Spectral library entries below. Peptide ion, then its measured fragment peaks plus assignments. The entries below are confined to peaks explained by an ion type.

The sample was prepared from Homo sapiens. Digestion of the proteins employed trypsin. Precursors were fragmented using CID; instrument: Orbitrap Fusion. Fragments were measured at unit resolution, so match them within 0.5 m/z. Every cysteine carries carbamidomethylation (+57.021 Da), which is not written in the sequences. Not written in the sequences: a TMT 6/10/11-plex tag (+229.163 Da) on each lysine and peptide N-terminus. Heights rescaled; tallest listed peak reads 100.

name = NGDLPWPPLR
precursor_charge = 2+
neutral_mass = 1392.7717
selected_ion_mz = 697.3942
ProductMz, intensity, Ion
344.26, 4, b_1
465.31, 10, y_4-17
482.34, 14, y_4
499.25, 4, b_3-17
516.29, 78, b_3
517.21, 10, b_3 iso1
629.35, 14, b_4
630.46, 4, b_4 iso1
668.15, 9, y_5
726.26, 4, b_5
765.32, 18, y_6
878.33, 100, y_7
879.49, 23, y_7 iso1
884.32, 11, a_6
895.26, 5, b_6-17
912.26, 30, b_6
1219.37, 4, b_9
Confidence: firm

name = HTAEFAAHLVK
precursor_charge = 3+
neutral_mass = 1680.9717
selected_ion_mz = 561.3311
ProductMz, intensity, Ion
363.39, 24, y_4^2+
376.36, 54, y_1
377.35, 12, y_1 iso1
408.34, 19, b_5^2+
443.71, 25, b_6^2+
475.35, 100, y_2
476.44, 15, y_2 iso1
479.58, 13, b_7^2+
508.03, 27, y_7^2+
547.83, 96, b_8^2+
588.38, 68, y_3
589.50, 13, y_3 iso1
604.54, 66, b_9^2+
668.28, 12, b_4
957.29, 39, b_7
958.34, 15, b_7 iso1
Confidence: firm